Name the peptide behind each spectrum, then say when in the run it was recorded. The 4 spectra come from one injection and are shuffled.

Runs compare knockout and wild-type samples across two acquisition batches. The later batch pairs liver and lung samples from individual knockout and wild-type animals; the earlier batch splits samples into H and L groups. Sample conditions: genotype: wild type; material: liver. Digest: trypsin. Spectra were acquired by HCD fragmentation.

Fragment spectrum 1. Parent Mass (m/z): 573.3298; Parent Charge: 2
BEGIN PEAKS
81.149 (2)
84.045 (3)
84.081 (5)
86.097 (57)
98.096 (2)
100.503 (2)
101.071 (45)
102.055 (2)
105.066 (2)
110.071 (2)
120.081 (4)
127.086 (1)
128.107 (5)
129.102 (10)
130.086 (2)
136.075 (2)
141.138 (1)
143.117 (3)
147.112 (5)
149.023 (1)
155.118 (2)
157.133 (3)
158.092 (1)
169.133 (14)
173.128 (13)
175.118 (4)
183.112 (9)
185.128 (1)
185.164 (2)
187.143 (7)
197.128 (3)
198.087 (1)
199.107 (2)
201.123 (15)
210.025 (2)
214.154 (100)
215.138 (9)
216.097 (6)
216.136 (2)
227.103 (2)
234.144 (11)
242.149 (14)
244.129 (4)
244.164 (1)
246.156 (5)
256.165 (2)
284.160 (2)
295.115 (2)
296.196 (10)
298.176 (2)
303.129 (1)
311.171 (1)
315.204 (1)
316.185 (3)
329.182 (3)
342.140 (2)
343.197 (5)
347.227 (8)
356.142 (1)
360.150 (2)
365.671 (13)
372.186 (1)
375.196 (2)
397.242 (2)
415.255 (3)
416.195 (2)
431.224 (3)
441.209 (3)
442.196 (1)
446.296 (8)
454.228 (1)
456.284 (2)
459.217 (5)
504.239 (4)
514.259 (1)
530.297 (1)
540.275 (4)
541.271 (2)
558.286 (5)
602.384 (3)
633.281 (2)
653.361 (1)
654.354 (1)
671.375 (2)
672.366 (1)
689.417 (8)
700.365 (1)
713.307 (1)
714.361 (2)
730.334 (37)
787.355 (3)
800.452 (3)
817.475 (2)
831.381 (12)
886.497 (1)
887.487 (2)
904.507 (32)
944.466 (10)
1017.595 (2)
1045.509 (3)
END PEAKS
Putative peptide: (+57.02)-AISQSGVVISK
How sure: good, 85%
Next best: anything else - speculative, 15%
Marked peaks: 214.154 is a2; 86.097 is immonium L/I; 101.071 is a1; 904.507 is y9; 201.123 is internal IS; 242.149 is b2; 173.128 is internal IS-CO; 234.144 is y2; 129.102 is y1-H2O; 183.112 is internal IS-H2O; 689.417 is y7; 347.227 is y3; 446.296 is y4; 216.097 is internal SQ; 84.081 is immonium K-NH3; 343.197 is internal SGVV; 147.112 is y1; 244.129 is internal SGV; 84.045 is immonium Q-NH3; 329.182 is b3; 602.384 is y6; 800.452 is y8-NH3; 817.475 is y8; 216.136 is y2-H2O; 130.086 is y1-NH3; 1017.595 is y10; 256.165 is internal GVV; 887.487 is y9-NH3; 360.150 is internal SQSG; 886.497 is y9-H2O; 303.129 is internal SQS; 311.171 is b3-H2O; 672.366 is a7; 372.186 is internal QSGV; 700.365 is b7; 198.087 is internal SQ-H2O
Recorded at 27.1 min

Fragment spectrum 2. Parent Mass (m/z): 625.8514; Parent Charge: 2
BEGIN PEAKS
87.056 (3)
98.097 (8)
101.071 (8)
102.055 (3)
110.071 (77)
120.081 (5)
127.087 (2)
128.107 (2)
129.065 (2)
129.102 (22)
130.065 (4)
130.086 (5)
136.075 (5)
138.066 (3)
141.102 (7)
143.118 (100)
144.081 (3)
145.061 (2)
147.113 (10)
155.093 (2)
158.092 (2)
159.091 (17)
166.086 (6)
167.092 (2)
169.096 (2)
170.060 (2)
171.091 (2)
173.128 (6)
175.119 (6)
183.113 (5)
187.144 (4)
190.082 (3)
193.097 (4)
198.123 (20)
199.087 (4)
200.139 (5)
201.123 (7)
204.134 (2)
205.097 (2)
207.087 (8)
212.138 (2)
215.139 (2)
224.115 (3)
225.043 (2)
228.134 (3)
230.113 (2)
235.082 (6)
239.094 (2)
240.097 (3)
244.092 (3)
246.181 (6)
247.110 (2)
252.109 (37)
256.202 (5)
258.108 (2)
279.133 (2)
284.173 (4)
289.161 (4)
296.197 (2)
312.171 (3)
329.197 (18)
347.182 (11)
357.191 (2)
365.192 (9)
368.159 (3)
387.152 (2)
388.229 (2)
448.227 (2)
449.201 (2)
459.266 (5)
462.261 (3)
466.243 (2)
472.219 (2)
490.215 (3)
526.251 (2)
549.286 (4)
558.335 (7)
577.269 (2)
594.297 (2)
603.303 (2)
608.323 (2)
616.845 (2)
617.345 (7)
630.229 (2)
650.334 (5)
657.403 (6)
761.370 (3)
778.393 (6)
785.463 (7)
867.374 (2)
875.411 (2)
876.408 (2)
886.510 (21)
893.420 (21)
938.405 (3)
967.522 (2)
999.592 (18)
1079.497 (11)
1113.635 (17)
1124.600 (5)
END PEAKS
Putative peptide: HNITQVVAVGGR
How sure: firm, 99%
Next best: none
Marked peaks: 110.071 is immonium H; 252.109 is b2; 886.510 is y9; 999.592 is y10; 1113.635 is y11; 365.192 is b3; 101.071 is immonium Q; 785.463 is y8; 558.335 is y6; 175.119 is y1; 235.082 is b2-NH3; 657.403 is y7; 459.266 is y5; 289.161 is y3; 224.115 is a2; 87.056 is immonium N; 228.134 is internal AVG; 466.243 is b4; 577.269 is b5-NH3; 158.092 is y1-NH3; 594.297 is b5; 616.845 is precursor-H2O(2+); 388.229 is y4; 448.227 is b4-H2O
Recorded at 28.5 min

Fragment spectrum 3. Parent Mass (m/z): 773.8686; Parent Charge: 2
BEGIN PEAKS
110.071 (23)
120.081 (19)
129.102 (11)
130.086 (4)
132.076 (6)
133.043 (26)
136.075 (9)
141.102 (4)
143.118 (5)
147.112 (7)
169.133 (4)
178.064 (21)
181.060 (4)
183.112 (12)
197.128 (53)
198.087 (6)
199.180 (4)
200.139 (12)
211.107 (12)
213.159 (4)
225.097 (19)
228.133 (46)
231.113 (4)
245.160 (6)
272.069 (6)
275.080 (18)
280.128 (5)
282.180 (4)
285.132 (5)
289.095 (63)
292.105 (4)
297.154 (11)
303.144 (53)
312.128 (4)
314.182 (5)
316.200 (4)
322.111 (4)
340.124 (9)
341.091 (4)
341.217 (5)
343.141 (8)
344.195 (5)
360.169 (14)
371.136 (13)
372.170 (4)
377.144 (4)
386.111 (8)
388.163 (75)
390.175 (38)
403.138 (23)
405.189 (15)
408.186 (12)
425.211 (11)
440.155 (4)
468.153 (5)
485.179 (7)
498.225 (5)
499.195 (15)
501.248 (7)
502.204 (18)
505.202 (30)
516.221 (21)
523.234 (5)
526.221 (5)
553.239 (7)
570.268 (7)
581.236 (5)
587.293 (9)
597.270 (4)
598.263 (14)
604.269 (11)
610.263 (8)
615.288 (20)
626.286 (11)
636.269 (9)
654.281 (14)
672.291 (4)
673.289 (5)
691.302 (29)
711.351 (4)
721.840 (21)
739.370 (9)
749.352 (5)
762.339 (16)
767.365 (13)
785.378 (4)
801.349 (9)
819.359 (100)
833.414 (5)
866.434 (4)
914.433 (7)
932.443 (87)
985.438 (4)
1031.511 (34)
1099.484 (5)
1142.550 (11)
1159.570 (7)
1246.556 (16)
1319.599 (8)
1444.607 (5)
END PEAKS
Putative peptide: LNC(+57.02)QVIGASVDSHF
How sure: firm, 99%
Next best: none
Marked peaks: 819.359 is y8; 932.443 is y9; 388.163 is b3; 289.095 is internal C(+57.02)Q; 303.144 is y2; 228.133 is b2; 390.175 is y3; 1031.511 is y10; 505.202 is y4; 691.302 is y6; 133.043 is immonium C(cam); 110.071 is immonium H; 403.138 is internal NC(+57.02)Q; 516.221 is b4; 615.288 is b5; 120.081 is immonium F; 225.097 is internal SH; 502.204 is internal NC(+57.02)QV; 275.080 is internal NC(+57.02); 762.339 is y7; 499.195 is b4-NH3; 598.263 is b5-NH3; 360.169 is a3; 371.136 is b3-NH3; 200.139 is a2; 211.107 is b2-NH3; 1142.550 is y11-NH3; 604.269 is y5; 801.349 is y8-H2O; 340.124 is internal DSH; 587.293 is a5; 1319.599 is y12; 914.433 is y9-H2O; 1159.570 is y11; 501.248 is internal C(+57.02)QVI; 341.217 is internal QVI; 285.132 is y2-H2O; 673.289 is y6-H2O; 711.351 is b6-NH3; 213.159 is internal VI; 322.111 is internal DSH-H2O
Recorded at 40.0 min

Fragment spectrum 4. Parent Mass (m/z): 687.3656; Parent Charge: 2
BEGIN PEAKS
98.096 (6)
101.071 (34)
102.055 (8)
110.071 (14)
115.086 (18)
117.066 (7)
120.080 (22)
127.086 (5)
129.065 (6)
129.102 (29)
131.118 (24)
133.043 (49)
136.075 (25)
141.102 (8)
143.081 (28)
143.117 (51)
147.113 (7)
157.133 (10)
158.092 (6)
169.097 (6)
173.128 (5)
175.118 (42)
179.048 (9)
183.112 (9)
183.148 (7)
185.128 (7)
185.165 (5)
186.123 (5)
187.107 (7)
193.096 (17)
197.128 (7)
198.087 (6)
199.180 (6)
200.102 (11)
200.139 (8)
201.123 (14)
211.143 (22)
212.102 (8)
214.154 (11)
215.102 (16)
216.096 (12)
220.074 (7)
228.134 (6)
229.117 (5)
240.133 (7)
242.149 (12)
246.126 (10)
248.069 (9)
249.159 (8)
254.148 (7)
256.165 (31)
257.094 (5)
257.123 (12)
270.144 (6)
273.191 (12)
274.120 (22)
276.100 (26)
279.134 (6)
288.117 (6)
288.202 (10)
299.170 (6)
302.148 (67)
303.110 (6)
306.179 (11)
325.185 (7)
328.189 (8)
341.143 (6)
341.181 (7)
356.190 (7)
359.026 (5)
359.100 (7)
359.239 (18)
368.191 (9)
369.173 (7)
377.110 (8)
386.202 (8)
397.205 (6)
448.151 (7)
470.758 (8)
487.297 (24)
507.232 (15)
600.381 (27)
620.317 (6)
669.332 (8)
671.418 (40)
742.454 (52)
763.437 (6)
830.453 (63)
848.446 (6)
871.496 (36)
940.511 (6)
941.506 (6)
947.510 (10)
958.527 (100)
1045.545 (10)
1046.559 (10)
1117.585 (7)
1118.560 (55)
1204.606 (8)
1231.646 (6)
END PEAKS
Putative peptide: AALC(+57.02)SEAALQAIR
How sure: firm, 99%
Next best: none
Marked peaks: 958.527 is y9; 1118.560 is y10; 742.454 is y7; 133.043 is immonium C(cam); 175.118 is y1; 671.418 is y6; 871.496 is y8; 101.071 is immonium Q; 256.165 is b3; 143.081 is b2; 600.381 is y5; 487.297 is y4; 359.239 is y3; 115.086 is a2; 288.202 is y2; 377.110 is internal C(+57.02)SE; 102.055 is immonium E; 470.758 is y9-H2O(2+); 359.100 is internal C(+57.02)SE-H2O; 448.151 is internal C(+57.02)SEA; 288.117 is internal SEA; 158.092 is y1-NH3; 941.506 is y9-NH3; 1231.646 is y11; 940.511 is y9-H2O
Recorded at 37.7 min